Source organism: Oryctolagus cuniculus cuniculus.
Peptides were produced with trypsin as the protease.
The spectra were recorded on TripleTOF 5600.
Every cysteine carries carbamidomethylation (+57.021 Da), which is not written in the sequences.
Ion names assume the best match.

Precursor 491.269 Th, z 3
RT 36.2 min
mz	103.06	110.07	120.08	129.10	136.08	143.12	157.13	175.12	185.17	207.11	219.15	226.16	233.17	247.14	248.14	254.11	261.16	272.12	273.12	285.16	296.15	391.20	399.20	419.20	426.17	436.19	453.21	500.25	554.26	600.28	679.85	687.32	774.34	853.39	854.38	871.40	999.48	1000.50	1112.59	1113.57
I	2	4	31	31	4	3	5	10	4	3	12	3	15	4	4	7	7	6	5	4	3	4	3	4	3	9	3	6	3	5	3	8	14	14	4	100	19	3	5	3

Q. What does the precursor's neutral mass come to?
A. Neutral mass: 1470.785 Da; formula: (m/z − 1.00728) × 3.

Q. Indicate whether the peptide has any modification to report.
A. No modifications to list.

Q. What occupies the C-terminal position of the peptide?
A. Arginine, symbol R.

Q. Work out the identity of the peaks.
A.
y1 +R: 175.12
y3 +YD: 453.21
y4 +F: 600.28
y5 +S: 687.32
y6 +S: 774.34
y7 +P: 871.40
y8 +K: 999.48
y8^2: 500.25
y9 +I: 1112.59
y11^2 +FV: 679.85
b2 +LF: 261.16
y2-NH3: 273.12
y3-NH3: 436.19
y7-H2O: 853.39
y7-NH3: 854.38
a2: 233.17
internal-FV-CO: 219.15
internal-KP: 226.16
internal-FV: 247.14
internal-PSS-H2O: 254.11
internal-PSS: 272.12
imm. F: 120.08
imm. Y: 136.08

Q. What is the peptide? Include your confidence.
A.
1) LFVIKPSSFYDR	firm

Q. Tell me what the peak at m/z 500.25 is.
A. The ion y8^2 gives the peak at m/z 500.25; it corresponds to the last 8 residues (KPSSFYDR), charge 2+.

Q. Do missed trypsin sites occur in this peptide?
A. Missed cleavages: none.